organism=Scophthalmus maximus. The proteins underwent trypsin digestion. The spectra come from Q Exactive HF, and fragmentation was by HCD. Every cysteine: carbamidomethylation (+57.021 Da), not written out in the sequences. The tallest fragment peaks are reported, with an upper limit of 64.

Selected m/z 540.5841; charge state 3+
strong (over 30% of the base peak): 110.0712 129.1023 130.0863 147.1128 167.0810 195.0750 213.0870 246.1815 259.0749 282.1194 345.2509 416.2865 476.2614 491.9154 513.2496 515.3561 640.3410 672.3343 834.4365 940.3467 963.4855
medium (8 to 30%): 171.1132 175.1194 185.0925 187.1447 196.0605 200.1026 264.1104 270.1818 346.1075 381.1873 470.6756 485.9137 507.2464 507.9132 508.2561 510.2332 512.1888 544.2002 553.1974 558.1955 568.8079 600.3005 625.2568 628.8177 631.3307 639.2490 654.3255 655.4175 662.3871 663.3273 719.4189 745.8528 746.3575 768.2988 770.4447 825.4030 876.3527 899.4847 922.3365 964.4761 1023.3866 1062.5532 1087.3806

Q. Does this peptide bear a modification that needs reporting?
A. Yes, list oxidation on M2 and oxidation on M10.

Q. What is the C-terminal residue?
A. It is lysine (K).

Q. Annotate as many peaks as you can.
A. immonium H = 110.0712, y1-H2O = 129.1023, y1-NH3 = 130.0863, y1 = 147.1128, internal-VA = 171.1132, b2-CH4SO = 213.0870, y2 = 246.1815, b2-H2O = 259.0749, internal-SGH-H2O = 264.1104, internal-VAV = 270.1818, internal-SGH = 282.1194, y3 = 345.2509, b3-H2O = 346.1075, internal-SGHV = 381.1873, y4 = 416.2865, b9-H2O^2 = 470.6756, y5 = 515.3561, b10-H2O^2 = 544.2002, b10^2 = 553.1974, b5 = 558.1955, y11^2 = 600.3005, y12^2 = 628.8177, b6-H2O = 639.2490, y7-CH4SO = 655.4175, y6 = 662.3871, y13-H2O^2 = 663.3273, y13^2 = 672.3343, y7 = 719.4189, y14^2 = 745.8528, y14^2+i = 746.3575, b7-H2O = 768.2988, y8-CH4SO = 770.4447, y8 = 834.4365, y9-CH4SO = 899.4847, b9-H2O = 940.3467, y9 = 963.4855, y10 = 1062.5532, b10-H2O = 1087.3806

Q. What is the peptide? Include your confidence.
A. {"EM[Oxidation]SGHVEDGM[Oxidation]VAVVK": "confident, 99%"}

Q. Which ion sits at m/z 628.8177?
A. The peak at m/z 628.8177 is y12^2: the last 12 residues (GHVEDGMVAVVK), charge 2+.

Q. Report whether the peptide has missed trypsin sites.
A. It has none.

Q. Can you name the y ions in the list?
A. y1, y2, y3, y4, y5, y6, y7, y8, y9, y10, y11, y12, y13 and y14.

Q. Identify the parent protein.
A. Annexin (SMAX5B_017378, A0A2U9CPP2), residues 413 to 427; it is shared, with other genes numbering 3.